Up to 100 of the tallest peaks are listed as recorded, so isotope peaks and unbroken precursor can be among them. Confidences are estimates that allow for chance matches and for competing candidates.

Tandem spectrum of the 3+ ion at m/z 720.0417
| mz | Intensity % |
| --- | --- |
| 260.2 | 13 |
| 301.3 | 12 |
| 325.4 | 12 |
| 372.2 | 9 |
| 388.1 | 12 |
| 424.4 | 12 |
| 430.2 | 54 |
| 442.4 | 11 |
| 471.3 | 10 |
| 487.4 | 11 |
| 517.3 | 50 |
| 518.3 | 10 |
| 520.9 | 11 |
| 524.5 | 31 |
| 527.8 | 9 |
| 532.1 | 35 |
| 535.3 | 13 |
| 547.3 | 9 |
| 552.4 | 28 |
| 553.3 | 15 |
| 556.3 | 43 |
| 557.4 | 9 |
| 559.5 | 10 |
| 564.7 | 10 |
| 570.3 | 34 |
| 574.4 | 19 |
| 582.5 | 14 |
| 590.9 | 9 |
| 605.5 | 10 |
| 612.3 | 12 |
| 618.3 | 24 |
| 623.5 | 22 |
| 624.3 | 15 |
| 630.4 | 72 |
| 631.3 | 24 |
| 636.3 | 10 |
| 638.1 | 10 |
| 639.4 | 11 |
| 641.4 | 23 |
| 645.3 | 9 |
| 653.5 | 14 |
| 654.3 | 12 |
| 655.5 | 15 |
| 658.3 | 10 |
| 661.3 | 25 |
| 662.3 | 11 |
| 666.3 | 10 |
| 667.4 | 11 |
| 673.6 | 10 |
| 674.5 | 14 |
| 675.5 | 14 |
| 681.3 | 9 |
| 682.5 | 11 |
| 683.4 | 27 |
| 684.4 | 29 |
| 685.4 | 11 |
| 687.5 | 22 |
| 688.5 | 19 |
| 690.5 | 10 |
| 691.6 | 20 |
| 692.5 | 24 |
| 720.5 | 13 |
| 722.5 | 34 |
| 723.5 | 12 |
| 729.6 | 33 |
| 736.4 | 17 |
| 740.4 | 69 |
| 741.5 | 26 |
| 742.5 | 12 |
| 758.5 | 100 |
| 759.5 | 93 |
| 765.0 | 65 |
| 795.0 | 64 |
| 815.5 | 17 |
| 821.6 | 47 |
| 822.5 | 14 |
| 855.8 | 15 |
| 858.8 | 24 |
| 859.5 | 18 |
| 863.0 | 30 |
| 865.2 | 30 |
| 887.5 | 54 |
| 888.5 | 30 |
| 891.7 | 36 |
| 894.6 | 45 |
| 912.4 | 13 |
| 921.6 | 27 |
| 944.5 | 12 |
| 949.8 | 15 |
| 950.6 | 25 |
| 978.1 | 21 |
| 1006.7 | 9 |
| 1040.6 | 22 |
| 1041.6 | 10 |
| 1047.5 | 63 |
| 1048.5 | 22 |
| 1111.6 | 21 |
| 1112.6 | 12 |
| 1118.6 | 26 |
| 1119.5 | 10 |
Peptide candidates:
- LGTVAQAVD(cam)QAC(cam)EGAISAVLK (confidence 75%)
- other (confidence 25%)
Marked peaks: 758.5 y8; 630.4 y6; 740.4 b8; 765.0 b15++; 795.0 y15++; 1047.5 y10; 430.2 y4; 887.5 y9; 517.3 y5; 821.6 b16++; 894.6 y17++; 556.3 b11++; 570.3 b6; 729.6 b14++; 524.5 y10++; 865.2 b17++; 888.5 y9 iso1; 684.4 y7-NH3; 683.4 y7-H2O; 1118.6 y11; 858.8 y16++; 631.3 y6 iso1; 641.4 b7; 1048.5 y10 iso1; 1040.6 b10; 1111.6 b11; 260.2 y2; 912.4 b9; 1112.6 b11 iso1; 685.4 y7-NH3 iso1; 520.9 b10++; 636.3 b12++; 518.3 y5 iso1; 1041.6 b10 iso1; 1119.5 y11 iso1; 1006.7 b20++

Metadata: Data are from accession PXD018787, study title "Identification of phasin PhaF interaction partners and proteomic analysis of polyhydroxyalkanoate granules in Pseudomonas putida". The analysed material came from Pseudomonas putida KT2440. Experimental condition: strain: KT2440; material: PHA granules; medium: M63 nitrogen-limited minimal medium with 15 mM sodium octanoate; time: 24 hours; extract: sucrose gradient granule isolation. enzyme=trypsin. MS/MS on LTQ Orbitrap Velos, fragmentation by CID. Low-resolution MS/MS; allow 0.5 m/z on fragment masses.